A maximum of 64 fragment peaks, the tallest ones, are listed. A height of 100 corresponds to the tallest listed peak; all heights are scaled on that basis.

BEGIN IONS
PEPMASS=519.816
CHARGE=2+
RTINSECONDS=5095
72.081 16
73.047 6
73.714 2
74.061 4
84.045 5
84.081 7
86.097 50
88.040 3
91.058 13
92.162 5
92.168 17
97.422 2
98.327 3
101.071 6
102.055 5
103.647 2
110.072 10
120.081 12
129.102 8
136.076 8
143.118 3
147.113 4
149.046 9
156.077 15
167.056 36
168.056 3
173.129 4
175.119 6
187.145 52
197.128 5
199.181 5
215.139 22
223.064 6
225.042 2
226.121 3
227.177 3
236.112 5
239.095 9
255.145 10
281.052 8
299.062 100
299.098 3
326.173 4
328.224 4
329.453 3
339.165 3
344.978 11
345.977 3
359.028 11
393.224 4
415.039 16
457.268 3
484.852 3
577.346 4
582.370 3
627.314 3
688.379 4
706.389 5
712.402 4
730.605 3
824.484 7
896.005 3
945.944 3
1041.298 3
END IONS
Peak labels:
immonium V	72.08
a1	74.06
immonium E-H2O	84.05
immonium L/I	86.10
immonium E	102.06
immonium H	110.07
y1	156.08
a2	187.15
b2-H2O	197.13
b2	215.14
y2	255.15
b3	328.22
b4	457.27
y7	824.48
Peptide call: TLLETLLVH
Reliability: uncertain
Also possible: none in contention
Precursor neutral mass: 1037.617 Da

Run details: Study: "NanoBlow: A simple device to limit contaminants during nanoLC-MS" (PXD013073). Sample source (organism): Mus musculus. Sample conditions: material: brain tryptic digest; dose: 100 ng peptide injected. The proteins underwent trypsin digestion. Instrument and fragmentation method: Q Exactive, HCD.